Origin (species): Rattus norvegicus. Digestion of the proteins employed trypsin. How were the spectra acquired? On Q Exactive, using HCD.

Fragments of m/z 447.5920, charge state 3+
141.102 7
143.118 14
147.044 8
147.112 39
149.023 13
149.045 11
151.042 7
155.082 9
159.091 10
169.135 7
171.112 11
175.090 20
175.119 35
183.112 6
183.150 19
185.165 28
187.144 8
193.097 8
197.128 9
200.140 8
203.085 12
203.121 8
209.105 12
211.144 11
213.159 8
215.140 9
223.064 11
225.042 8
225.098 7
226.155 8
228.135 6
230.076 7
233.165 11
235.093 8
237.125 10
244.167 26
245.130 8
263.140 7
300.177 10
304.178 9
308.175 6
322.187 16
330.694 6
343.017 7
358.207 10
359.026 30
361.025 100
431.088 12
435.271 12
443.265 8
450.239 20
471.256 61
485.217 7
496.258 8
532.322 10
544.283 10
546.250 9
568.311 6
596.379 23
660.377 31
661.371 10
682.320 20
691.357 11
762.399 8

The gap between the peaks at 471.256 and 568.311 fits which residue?
Subtraction gives 97.055, which matches the residue mass of proline (P) (97.053).

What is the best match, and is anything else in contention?
  KADGVPLPIGM[Oxidation]VK - 0.98

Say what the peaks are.
471.256 b5 | 147.112 y1 | 660.377 y6 | 596.379 y6-CH4SO | 450.239 y4 | 443.265 a5 | 200.140 b2 | 330.694 y6^2 | 183.112 b2-NH3 | 568.311 b6

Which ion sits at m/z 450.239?
The peak at m/z 450.239 comes from y4, that is, the last 4 residues (GMVK), charge 1+.